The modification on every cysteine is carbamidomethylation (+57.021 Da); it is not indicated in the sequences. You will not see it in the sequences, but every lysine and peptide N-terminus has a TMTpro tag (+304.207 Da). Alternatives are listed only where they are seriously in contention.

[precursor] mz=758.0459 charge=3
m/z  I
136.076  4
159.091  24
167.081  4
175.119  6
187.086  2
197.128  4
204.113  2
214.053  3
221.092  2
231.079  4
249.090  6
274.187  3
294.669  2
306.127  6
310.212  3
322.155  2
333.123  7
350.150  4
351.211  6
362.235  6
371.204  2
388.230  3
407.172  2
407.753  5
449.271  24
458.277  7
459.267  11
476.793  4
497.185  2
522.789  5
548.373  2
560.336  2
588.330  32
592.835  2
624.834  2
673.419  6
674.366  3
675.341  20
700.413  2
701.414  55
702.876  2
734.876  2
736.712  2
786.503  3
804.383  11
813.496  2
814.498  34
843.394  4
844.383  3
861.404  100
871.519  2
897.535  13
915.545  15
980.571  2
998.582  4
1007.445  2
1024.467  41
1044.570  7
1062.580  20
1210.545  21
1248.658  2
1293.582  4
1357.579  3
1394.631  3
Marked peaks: no assignments
Putative peptide: no reliable match
Observed mass: 2271.116 Da

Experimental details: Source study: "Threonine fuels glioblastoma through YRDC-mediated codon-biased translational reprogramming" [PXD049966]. Organism(s): Homo sapiens. Sample details: strain: GSC456; material: glioblastoma stem cells; health: glioblastoma; fraction: 04. Digestion protease: trypsin. The measurements used Orbitrap Fusion Lumos as the mass spectrometer and HCD for fragmentation.